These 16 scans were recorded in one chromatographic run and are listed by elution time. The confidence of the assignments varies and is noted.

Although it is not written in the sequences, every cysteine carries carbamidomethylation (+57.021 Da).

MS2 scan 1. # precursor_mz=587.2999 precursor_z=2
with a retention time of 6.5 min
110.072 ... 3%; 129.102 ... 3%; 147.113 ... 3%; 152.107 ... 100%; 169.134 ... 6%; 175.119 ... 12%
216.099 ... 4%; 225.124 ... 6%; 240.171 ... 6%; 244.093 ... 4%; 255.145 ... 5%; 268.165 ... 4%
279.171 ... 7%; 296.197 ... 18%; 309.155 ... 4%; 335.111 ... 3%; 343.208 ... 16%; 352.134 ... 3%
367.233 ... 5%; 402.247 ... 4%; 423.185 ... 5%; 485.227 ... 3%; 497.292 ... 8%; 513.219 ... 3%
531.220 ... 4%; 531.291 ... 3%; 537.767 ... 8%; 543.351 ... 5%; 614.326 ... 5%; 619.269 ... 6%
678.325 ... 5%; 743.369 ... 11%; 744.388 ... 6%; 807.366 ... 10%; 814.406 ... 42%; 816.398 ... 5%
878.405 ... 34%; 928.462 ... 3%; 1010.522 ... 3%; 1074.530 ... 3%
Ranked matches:
#1 VK[+68.0262]AEM[+15.9949]ENLR (0.99)
Mods: crotonylation on K2 and oxidation on M5
Molecular formula: C49H84N14O17S
Monoisotopic mass: 1172.5860 Da
Explained intensity: 44%
Protein: Protein GrpE (grpE, Q7ABI1)
Location: 65-73
Marked peaks: 175.119 = y1; 279.171 = b2-17; 296.197 = b2; 367.233 = b3; 402.247 = y3; 531.291 = y4; 537.767 = y8^2; 614.326 = y5-64; 678.325 = y5; 743.369 = y6-64; 807.366 = y6; 814.406 = y7-64; 878.405 = y7; 1010.522 = y8-64; 1074.530 = y8

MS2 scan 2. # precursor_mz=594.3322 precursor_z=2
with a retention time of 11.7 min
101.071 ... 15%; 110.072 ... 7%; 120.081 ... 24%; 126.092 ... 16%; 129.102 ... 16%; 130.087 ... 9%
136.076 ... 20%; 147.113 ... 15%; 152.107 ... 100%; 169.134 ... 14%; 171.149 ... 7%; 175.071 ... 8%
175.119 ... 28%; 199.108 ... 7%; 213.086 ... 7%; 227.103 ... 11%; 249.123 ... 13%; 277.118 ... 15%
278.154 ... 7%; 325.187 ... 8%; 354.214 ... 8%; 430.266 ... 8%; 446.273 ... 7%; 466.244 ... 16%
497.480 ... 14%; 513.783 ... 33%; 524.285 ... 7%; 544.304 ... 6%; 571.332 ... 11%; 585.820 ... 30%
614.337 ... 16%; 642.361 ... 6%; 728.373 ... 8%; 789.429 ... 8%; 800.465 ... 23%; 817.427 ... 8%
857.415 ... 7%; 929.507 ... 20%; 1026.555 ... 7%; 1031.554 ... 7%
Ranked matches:
#1 REISMSIK[+68.0262]R (0.90)
Mods: crotonylation on K8
Molecular formula: C50H90N16O15S
Monoisotopic mass: 1186.6492 Da
Explained intensity: 15%
Protein: Small ribosomal subunit protein uS13 (rpsM, P0A7T1)
Location: 71-79
Marked peaks: 175.119 = y1; 354.214 = y2-17; 585.820 = parent-17^2; 789.429 = y6; 817.427 = b7; 1031.554 = y8

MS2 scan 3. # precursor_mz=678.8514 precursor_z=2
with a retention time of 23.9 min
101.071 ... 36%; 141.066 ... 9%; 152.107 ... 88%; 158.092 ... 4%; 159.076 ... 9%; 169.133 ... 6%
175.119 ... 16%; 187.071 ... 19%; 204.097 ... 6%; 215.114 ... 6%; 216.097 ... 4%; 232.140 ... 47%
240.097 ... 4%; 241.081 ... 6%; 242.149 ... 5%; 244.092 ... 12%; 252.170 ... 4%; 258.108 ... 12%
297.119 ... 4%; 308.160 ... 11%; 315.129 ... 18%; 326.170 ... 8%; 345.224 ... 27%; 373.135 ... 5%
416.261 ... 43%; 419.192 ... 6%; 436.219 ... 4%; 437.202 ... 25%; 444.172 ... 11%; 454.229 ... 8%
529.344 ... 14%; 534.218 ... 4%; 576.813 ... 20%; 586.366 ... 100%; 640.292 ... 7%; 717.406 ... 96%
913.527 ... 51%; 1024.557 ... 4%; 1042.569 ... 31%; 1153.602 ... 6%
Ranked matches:
#1 ADQEK[+68.0262]MGLALGR (0.99)
Mods: crotonylation on K5
Molecular formula: C57H97N17O19S
Monoisotopic mass: 1355.6867 Da
Explained intensity: 80%
Protein: Elongation factor G (fusA, P0A6N0)
Location: 426-437
Marked peaks: 101.071 = immonium Q; 158.092 = y1-17; 159.076 = a2; 175.119 = y1; 187.071 = b2; 215.114 = y2-17; 216.097 = internal DQ-28; 232.140 = y2; 240.097 = internal QE-18; 242.149 = internal GLA; 244.092 = internal DQ; 258.108 = internal QE; 297.119 = b3-18; 308.160 = internal EK[+68.0262]-18; 315.129 = b3; 326.170 = internal EK[+68.0262]; 345.224 = y3; 373.135 = internal DQE; 416.261 = y4; 436.219 = internal QEK[+68.0262]-18; 444.172 = b4; 454.229 = internal QEK[+68.0262]; 529.344 = y5; 576.813 = y10-18^2; 586.366 = y6; 640.292 = b5; 717.406 = y7; 913.527 = y8; 1024.557 = y9-18; 1042.569 = y9; 1153.602 = y10-17

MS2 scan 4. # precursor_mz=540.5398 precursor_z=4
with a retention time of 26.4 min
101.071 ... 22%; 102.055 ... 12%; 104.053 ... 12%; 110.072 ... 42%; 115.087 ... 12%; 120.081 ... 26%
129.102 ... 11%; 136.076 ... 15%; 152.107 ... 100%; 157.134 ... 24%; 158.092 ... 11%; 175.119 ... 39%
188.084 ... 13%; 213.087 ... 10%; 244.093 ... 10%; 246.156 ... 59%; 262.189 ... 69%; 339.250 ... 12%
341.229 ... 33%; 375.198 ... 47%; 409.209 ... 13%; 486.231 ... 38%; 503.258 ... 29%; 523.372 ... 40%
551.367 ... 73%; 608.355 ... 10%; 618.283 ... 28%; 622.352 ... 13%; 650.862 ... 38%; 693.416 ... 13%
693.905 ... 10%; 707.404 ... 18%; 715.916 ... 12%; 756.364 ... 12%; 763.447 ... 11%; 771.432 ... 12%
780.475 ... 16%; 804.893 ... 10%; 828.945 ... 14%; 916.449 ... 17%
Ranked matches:
#1 ALRPLPDK[+68.0262]FHGLQDQEAR (0.99)
Mods: crotonylation on K8
Molecular formula: C96H151N29O28
Monoisotopic mass: 2158.1283 Da
Explained intensity: 70%
Protein: Lysine--tRNA ligase (lysS, Q8XD57)
Location: 149-166
Marked peaks: 101.071 = immonium Q; 102.055 = immonium E; 110.072 = immonium H; 120.081 = immonium F; 157.134 = a2; 158.092 = y1-17; 175.119 = y1; 213.087 = internal PD; 244.093 = internal QD; 246.156 = y2; 341.229 = b3; 375.198 = y3; 409.209 = internal PDK[+68.0262]; 486.231 = y4-17; 503.258 = y4; 523.372 = a5; 551.367 = b5; 618.283 = y5; 622.352 = b10^2; 650.862 = b11^2; 707.404 = b12^2; 756.364 = y12^2; 763.447 = b7; 771.432 = b13^2; 804.893 = y13^2; 828.945 = b14^2; 916.449 = y8

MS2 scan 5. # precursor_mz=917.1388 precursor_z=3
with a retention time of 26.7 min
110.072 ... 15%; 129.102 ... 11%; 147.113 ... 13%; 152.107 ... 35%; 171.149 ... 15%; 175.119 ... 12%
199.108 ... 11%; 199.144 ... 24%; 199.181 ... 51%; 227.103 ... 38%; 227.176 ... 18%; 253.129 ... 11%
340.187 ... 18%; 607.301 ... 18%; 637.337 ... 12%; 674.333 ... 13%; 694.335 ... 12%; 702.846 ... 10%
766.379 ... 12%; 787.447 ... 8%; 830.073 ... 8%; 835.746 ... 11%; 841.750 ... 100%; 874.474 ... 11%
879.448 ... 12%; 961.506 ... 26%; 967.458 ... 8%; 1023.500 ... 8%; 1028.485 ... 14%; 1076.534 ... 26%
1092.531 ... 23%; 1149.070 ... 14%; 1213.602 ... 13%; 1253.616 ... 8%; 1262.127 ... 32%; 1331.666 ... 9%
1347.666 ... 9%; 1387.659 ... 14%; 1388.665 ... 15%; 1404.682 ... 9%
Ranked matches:
#1 ILPELK[+68.0262]DDKEISSHDSSTNGLINR (0.60)
#2 ILPELKDDK[+68.0262]EISSHDSSTNGLINR (0.30)
Protein: Glucose-6-phosphate isomerase (pgi, P0A6T2)
Location: 520-543
Marked peaks (top candidate): 110.072 = immonium H; 175.119 = y1; 199.108 = internal PE-28; 199.181 = a2; 227.103 = internal PE; 227.176 = b2; 340.187 = internal LPE; 607.301 = y11^2; 694.335 = y13^2; 787.447 = y7; 841.750 = y22^3; 874.474 = y8; 879.448 = y16^2; 961.506 = y9; 1023.500 = b18-18^2; 1076.534 = y10; 1092.531 = y19^2; 1149.070 = y20^2; 1213.602 = y11; 1253.616 = y22-17^2; 1262.127 = y22^2; 1387.659 = y13; 1388.665 = y13 iso1

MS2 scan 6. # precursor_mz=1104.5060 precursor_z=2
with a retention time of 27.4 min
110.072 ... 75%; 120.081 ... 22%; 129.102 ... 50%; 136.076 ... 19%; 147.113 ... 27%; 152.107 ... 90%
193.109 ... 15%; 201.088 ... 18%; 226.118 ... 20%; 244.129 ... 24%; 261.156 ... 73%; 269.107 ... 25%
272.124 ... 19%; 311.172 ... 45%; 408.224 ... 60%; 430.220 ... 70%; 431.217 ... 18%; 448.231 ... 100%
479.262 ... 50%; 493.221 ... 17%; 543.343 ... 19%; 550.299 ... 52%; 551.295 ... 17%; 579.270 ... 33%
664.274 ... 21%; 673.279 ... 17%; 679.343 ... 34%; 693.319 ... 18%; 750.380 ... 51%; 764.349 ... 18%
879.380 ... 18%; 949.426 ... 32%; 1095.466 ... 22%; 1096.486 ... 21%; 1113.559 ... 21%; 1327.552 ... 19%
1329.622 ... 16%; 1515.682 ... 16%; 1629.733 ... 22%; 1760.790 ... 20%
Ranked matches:
#1 NK[+68.0262]HMNADTDYSIAEAAFNK (0.99)
Mods: crotonylation on K2
Molecular formula: C95H142N26O33S
Monoisotopic mass: 2206.9953 Da
Explained intensity: 81%
Protein: Maltose/maltodextrin-binding periplasmic protein (malE, P0AEY0)
Location: 227-245
Marked peaks: 110.072 = immonium H; 120.081 = immonium F; 129.102 = y1-18; 136.076 = immonium Y; 147.113 = y1; 201.088 = internal AE; 244.129 = y2-17; 261.156 = y2; 269.107 = internal HM; 272.124 = internal AEA; 311.172 = b2; 408.224 = y3; 430.220 = b3-18; 448.231 = b3; 479.262 = y4; 550.299 = y5; 579.270 = b4; 664.274 = b11-18^2; 673.279 = b11^2; 679.343 = y6; 693.319 = b5; 750.380 = y7; 764.349 = b6; 879.380 = b7; 949.426 = y17^2; 1113.559 = y10; 1327.552 = b11-18; 1329.622 = y12; 1629.733 = y15; 1760.790 = y16

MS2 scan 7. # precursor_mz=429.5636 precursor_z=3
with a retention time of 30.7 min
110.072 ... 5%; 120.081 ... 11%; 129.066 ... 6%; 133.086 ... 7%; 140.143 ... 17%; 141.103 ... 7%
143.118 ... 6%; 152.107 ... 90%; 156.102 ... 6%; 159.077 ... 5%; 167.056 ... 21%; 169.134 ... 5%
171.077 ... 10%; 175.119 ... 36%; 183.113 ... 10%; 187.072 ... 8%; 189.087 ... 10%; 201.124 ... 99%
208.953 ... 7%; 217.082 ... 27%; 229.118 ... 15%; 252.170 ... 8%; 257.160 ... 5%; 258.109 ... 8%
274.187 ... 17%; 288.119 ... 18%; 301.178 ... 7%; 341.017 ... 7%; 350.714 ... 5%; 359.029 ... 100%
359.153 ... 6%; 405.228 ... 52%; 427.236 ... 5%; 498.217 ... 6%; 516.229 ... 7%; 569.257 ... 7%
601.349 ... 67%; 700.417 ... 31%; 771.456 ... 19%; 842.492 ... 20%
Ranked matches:
#1 DLTDAAVK[+68.0262]MVR (0.99)
Mods: crotonylation on K8
Molecular formula: C55H95N15O18S
Monoisotopic mass: 1285.6700 Da
Explained intensity: 59%
Protein: ATP-dependent protease ATPase subunit HslU (hslU, P0A6H6)
Location: 102-112
Marked peaks: 159.077 = internal DA-28; 175.119 = y1; 187.072 = internal DA; 189.087 = internal TD-28; 201.124 = a2; 217.082 = internal TD; 229.118 = b2; 257.160 = y2-17; 258.109 = internal DAA; 274.187 = y2; 288.119 = internal TDA; 301.178 = y4^2; 350.714 = y5^2; 405.228 = y3; 427.236 = internal VK[+68.0262]M; 498.217 = b5-18; 516.229 = b5; 569.257 = b6-18; 601.349 = y4; 700.417 = y5; 771.456 = y6; 842.492 = y7

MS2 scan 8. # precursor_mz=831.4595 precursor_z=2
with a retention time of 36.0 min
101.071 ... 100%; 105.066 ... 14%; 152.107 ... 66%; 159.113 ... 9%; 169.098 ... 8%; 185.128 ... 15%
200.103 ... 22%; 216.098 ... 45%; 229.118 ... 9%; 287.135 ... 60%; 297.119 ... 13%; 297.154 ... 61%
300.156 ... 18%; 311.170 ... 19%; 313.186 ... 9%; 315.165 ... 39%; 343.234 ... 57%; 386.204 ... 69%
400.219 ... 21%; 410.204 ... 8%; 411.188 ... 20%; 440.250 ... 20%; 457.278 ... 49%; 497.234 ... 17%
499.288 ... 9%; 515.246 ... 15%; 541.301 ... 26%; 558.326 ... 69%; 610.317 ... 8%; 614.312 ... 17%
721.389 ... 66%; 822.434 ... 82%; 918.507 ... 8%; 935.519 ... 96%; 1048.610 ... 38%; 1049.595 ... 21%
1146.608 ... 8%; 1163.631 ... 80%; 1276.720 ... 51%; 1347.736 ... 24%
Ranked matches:
#1 VSQALDILTYTNK[+68.0262]K (0.95)
Mods: crotonylation on K13
Molecular formula: C75H124N18O24
Monoisotopic mass: 1660.9036 Da
Explained intensity: 86%
Protein: Large ribosomal subunit protein uL22 (rplV, P61177)
Location: 29-42
Marked peaks: 101.071 = immonium Q; 159.113 = a2; 169.098 = b2-18; 185.128 = internal AL; 200.103 = internal QA; 216.098 = internal SQ; 229.118 = internal LD; 287.135 = internal SQA; 297.154 = b3-18; 300.156 = internal ALD; 311.170 = internal NK[+68.0262]; 313.186 = internal QAL; 315.165 = b3; 343.234 = y2; 386.204 = b4; 400.219 = internal SQAL; 440.250 = y3-17; 457.278 = y3; 499.288 = b5; 541.301 = y4-17; 558.326 = y4; 614.312 = b6; 721.389 = y5; 822.434 = y6; 935.519 = y7; 1048.610 = y8; 1146.608 = y9-17; 1163.631 = y9; 1276.720 = y10; 1347.736 = y11

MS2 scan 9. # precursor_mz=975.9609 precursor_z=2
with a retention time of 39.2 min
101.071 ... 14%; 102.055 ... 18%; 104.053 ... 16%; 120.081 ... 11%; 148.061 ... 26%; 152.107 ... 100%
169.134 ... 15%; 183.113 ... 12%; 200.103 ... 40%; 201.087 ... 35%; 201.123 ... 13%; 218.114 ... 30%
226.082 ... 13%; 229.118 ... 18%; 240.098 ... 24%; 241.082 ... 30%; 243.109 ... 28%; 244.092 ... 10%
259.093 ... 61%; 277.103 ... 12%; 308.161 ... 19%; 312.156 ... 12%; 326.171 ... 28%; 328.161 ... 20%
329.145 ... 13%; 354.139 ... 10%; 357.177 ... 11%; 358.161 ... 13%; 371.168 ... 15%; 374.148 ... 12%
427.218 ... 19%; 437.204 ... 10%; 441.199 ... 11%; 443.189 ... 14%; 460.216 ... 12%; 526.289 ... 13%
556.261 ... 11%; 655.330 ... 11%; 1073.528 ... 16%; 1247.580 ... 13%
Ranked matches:
#1 VTEK[+68.0262]ETTFNELMNQQA (0.90)
Mods: crotonylation on K4
Molecular formula: C83H131N21O31S
Monoisotopic mass: 1949.9041 Da
Explained intensity: 45%
Protein: Trigger factor (tig, P0A851)
Location: 417-432
Marked peaks: 101.071 = immonium Q; 102.055 = immonium E; 104.053 = immonium M; 120.081 = immonium F; 183.113 = b2-18; 200.103 = y2-18; 201.087 = y2-17; 201.123 = b2; 218.114 = y2; 312.156 = b3-18; 328.161 = y3-18; 329.145 = y3-17; 357.177 = internal NEL; 371.168 = internal NQQ; 374.148 = internal MNQ; 427.218 = internal TEK[+68.0262]; 443.189 = y4-17; 460.216 = y4; 526.289 = b4; 556.261 = internal TEK[+68.0262]E; 655.330 = b5; 1247.580 = b10

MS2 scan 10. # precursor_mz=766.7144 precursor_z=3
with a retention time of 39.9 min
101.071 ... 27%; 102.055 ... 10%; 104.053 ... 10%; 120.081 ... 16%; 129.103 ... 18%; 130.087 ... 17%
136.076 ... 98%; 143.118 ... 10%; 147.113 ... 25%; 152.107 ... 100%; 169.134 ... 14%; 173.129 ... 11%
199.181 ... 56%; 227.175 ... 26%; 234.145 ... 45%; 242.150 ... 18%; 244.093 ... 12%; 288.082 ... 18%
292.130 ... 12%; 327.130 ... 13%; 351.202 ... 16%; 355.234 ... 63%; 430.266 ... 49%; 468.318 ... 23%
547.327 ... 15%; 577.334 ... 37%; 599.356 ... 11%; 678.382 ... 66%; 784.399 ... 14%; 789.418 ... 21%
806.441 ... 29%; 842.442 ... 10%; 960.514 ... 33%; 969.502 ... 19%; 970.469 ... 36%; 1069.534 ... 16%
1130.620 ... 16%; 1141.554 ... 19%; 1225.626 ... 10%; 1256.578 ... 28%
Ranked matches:
#1 LIQLMNETVDGDYQTFK[+68.0262]SK (0.99)
Mods: crotonylation on K17
Molecular formula: C102H160N24O34S
Monoisotopic mass: 2297.1249 Da
Explained intensity: 72%
Protein: Pyruvate dehydrogenase E1 component (aceE, P0AFG9)
Location: 311-329
Marked peaks: 101.071 = immonium Q; 102.055 = immonium E; 104.053 = immonium M; 120.081 = immonium F; 129.103 = y1-18; 130.087 = y1-17; 136.076 = immonium Y; 147.113 = y1; 199.181 = a2; 227.175 = b2; 234.145 = y2; 242.150 = internal IQ; 244.093 = internal NE; 288.082 = internal DGD; 292.130 = internal YQ; 355.234 = b3; 430.266 = y3; 468.318 = b4; 577.334 = y4; 599.356 = b5; 678.382 = y5; 789.418 = y6-17; 806.441 = y6; 842.442 = b7; 969.502 = y7; 1141.554 = y9; 1256.578 = y10

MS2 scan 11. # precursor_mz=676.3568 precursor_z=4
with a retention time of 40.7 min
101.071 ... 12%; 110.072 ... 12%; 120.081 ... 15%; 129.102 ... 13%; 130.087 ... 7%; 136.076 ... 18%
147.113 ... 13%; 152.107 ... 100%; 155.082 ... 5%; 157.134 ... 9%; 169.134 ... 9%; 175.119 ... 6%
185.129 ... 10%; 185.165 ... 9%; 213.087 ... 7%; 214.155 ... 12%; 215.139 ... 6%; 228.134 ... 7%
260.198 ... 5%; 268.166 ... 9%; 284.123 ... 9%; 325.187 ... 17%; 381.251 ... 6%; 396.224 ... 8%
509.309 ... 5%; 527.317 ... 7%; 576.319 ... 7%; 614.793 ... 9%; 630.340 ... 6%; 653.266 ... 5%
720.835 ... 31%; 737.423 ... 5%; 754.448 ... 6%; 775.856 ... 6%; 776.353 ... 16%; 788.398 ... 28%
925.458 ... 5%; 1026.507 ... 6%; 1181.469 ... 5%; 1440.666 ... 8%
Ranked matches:
#1 IAQTLLNLAK[+68.0262]QPDAMTHPDGMQIK (0.90)
Mods: crotonylation on K10
Molecular formula: C118H196N32O36S2
Monoisotopic mass: 2701.3931 Da
Explained intensity: 60%
Protein: cAMP-activated global transcriptional regulator CRP (crp, P0ACK0)
Location: 144-167
Marked peaks: 101.071 = immonium Q; 110.072 = immonium H; 129.102 = y1-18; 130.087 = y1-17; 147.113 = y1; 157.134 = a2; 185.129 = b2; 213.087 = internal PD; 215.139 = internal TL; 228.134 = internal LN; 260.198 = y2; 268.166 = internal AK[+68.0262]; 284.123 = internal PDA; 325.187 = internal K[+68.0262]Q; 381.251 = internal LAK[+68.0262]; 396.224 = b4-18; 509.309 = b5-18; 527.317 = b5; 576.319 = y5; 614.793 = y11^2; 720.835 = y13^2; 737.423 = b7-17; 754.448 = b7; 775.856 = y14-18^2; 776.353 = y14-17^2; 788.398 = y7; 925.458 = y8; 1026.507 = y9; 1440.666 = y13

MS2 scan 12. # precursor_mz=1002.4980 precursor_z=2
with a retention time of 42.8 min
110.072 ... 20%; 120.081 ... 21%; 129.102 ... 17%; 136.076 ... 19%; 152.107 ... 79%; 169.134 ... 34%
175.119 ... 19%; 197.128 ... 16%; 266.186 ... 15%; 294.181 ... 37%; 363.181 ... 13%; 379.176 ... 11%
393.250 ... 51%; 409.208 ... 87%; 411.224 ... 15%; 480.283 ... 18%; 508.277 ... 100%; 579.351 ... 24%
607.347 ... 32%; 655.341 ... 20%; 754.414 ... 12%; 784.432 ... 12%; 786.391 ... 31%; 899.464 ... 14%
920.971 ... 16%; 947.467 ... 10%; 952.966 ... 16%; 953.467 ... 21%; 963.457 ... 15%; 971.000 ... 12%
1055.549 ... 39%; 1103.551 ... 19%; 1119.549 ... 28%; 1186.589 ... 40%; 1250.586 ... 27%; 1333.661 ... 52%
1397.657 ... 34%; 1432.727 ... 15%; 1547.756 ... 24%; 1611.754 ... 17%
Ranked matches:
#1 VPK[+68.0262]DVFMGVDELQVGM[+15.9949]R (0.55)
#2 VPK[+68.0262]DVFM[+15.9949]GVDELQVGMR (0.40)
Protein: FKBP-type peptidyl-prolyl cis-trans isomerase SlyD (slyD, P0A9L1)
Location: 79-95
Marked peaks (top candidate): 120.081 = immonium F; 169.134 = a2; 175.119 = y1; 197.128 = b2; 379.176 = y3; 393.250 = b3; 409.208 = internal PK[+68.0262]D; 411.224 = internal K[+68.0262]DV; 480.283 = a4; 508.277 = b4; 579.351 = a5; 607.347 = b5; 754.414 = b6; 784.432 = y7-64; 786.391 = internal PK[+68.0262]DVFM; 899.464 = y8-64; 920.971 = y16-64^2; 952.966 = y16^2; 953.467 = y16^2 iso1; 963.457 = y8; 1055.549 = y10-64; 1119.549 = y10; 1186.589 = y11-64; 1250.586 = y11; 1333.661 = y12-64; 1397.657 = y12; 1432.727 = y13-64; 1547.756 = y14-64; 1611.754 = y14

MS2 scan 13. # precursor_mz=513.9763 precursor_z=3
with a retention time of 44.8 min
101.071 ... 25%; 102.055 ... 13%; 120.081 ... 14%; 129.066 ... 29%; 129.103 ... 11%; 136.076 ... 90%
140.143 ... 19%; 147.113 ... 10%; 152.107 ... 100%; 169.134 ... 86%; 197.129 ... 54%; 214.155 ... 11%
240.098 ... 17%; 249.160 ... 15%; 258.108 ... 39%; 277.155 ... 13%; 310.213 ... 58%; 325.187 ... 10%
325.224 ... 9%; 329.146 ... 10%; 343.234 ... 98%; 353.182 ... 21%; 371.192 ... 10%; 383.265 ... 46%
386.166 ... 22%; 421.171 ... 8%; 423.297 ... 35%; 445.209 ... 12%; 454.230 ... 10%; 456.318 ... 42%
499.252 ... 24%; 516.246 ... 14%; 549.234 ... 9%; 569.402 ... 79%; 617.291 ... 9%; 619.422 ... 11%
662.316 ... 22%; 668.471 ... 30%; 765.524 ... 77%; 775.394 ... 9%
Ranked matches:
#1 GAEQIYIPVLIK[+68.0262]K (0.98)
Mods: crotonylation on K12
Molecular formula: C74H122N16O19
Monoisotopic mass: 1538.9072 Da
Explained intensity: 82%
Protein: Tryptophanase (tnaA, Q8XB34)
Location: 104-116
Marked peaks: 101.071 = a2; 102.055 = immonium E; 129.066 = b2; 129.103 = y1-18; 136.076 = immonium Y; 147.113 = y1; 169.134 = internal PV-28; 197.129 = internal PV; 240.098 = b3-18; 249.160 = internal IY-28; 258.108 = b3; 277.155 = internal IY; 310.213 = internal IK[+68.0262]; 325.224 = y2-18; 329.146 = internal AEQ; 343.234 = y2; 353.182 = internal EQI-18; 371.192 = internal EQI; 383.265 = y6^2; 386.166 = b4; 423.297 = internal LIK[+68.0262]; 456.318 = y3; 499.252 = b5; 569.402 = y4; 619.422 = internal PVLIK[+68.0262]; 662.316 = b6; 668.471 = y5; 765.524 = y6; 775.394 = b7

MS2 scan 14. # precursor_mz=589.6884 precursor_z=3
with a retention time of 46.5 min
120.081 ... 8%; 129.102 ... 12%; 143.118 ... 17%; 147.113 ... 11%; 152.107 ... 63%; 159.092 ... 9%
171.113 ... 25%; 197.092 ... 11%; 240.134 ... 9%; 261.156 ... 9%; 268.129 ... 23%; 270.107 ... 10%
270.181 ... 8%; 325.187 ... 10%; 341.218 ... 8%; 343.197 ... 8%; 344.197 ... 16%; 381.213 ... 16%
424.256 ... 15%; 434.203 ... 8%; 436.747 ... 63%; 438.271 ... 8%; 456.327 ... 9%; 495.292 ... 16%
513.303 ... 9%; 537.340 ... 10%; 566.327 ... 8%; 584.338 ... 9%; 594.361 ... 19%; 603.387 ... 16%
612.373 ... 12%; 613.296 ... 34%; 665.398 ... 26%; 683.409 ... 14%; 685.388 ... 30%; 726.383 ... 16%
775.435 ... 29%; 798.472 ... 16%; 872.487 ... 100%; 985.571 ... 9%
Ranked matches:
#1 VAVATIGAVLPGDFK[+68.0262]IK (0.99)
Mods: crotonylation on K15
Molecular formula: C84H139N19O22
Monoisotopic mass: 1766.0342 Da
Explained intensity: 65%
Protein: Phenylalanine--tRNA ligase beta subunit (pheT, Q8XE32)
Location: 90-106
Marked peaks: 120.081 = immonium F; 129.102 = y1-18; 143.118 = a2; 147.113 = y1; 171.113 = b2; 270.107 = internal PGD; 270.181 = b3; 341.218 = b4; 343.197 = internal AVAT; 344.197 = internal FK[+68.0262]; 424.256 = b5-18; 436.747 = y7^2; 537.340 = b6-18; 594.361 = b7-18; 603.387 = y4; 612.373 = b7; 613.296 = internal PGDFK[+68.0262]; 665.398 = b8-18; 683.409 = b8; 726.383 = internal PGDFK[+68.0262]I; 775.435 = y6; 872.487 = y7; 985.571 = y8

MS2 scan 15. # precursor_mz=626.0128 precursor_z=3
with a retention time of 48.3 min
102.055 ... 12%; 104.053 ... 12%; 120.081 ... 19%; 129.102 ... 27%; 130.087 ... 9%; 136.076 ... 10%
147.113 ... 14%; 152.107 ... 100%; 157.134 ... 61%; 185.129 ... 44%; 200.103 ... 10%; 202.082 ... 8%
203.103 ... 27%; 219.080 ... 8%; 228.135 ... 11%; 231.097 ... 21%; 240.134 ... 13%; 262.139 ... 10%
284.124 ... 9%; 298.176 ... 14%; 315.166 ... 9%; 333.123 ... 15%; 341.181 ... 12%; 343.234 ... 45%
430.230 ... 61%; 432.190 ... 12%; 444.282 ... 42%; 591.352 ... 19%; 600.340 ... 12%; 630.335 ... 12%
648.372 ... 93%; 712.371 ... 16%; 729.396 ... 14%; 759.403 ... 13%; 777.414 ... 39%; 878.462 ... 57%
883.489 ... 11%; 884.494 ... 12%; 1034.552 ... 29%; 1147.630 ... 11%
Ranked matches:
#1 ALLNSMVIGVTEGFTK[+68.0262]K (0.99)
Mods: crotonylation on K16
Molecular formula: C85H142N20O25S
Monoisotopic mass: 1875.0176 Da
Explained intensity: 72%
Protein: Large ribosomal subunit protein uL6 (rplF, P0AG57)
Location: 70-86
Marked peaks: 102.055 = immonium E; 104.053 = immonium M; 120.081 = immonium F; 129.102 = y1-18; 130.087 = y1-17; 147.113 = y1; 157.134 = a2; 185.129 = b2; 202.082 = internal NS; 203.103 = internal TE-28; 219.080 = internal SM; 228.135 = internal LN; 231.097 = internal TE; 298.176 = internal TK[+68.0262]; 315.166 = internal LNS; 333.123 = internal NSM; 343.234 = y2; 432.190 = internal NSMV; 444.282 = y3; 591.352 = y4; 648.372 = y5; 712.371 = b7-17; 729.396 = b7; 759.403 = y6-18; 777.414 = y6; 878.462 = y7; 1034.552 = y9; 1147.630 = y10

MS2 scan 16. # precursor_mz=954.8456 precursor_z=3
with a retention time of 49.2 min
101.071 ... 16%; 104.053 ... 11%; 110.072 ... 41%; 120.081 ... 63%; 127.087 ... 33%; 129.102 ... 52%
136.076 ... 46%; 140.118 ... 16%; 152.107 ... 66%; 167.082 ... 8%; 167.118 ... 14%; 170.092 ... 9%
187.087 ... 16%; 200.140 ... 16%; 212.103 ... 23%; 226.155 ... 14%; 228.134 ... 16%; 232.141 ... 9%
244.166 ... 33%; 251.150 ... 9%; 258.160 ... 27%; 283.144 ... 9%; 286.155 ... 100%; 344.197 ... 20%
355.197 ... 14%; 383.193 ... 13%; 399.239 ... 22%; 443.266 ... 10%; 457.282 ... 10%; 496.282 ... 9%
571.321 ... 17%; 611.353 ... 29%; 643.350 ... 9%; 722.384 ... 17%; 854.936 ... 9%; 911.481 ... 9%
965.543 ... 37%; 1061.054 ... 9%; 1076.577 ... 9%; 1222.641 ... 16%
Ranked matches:
#1 VWIFK[+68.0262]GEILGGMAAVEQPEKPAAQPK (0.90)
Mods: crotonylation on K5
Molecular formula: C133H208N32O36S
Monoisotopic mass: 2861.5150 Da
Explained intensity: 60%
Protein: Small ribosomal subunit protein uS3 (rpsC, P0A7V5)
Location: 200-225
Marked peaks: 101.071 = immonium Q; 104.053 = immonium M; 120.081 = immonium F; 129.102 = y1-18; 226.155 = y2-18; 228.134 = internal LGG; 244.166 = y2; 258.160 = a2; 286.155 = b2; 344.197 = internal FK[+68.0262]; 355.197 = y3-17; 383.193 = internal K[+68.0262]GE; 399.239 = b3; 443.266 = y4; 457.282 = internal IFK[+68.0262]; 611.353 = y6; 854.936 = y17^2; 911.481 = y18^2; 965.543 = y9; 1061.054 = y21^2; 1076.577 = y10-17; 1222.641 = y11

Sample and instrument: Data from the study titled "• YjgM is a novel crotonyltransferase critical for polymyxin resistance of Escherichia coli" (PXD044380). The sample derives from Escherichia coli. The study asks whether lysine crotonylation occurs in Escherichia coli and how the crotonyltransferase YjgM affects polymyxin resistance through crotonylation of PmrA. Crotonylated peptides were enriched from whole-cell protein digests and analysed by LC-MS/MS. Only one wild-type run is deposited here. Experimental condition: material: whole-cell protein; genotype: wild type; extract: crotonyl-lysine peptide enrichment. Protein digestion was performed with trypsin. Precursors were fragmented using HCD; instrument: Q Exactive.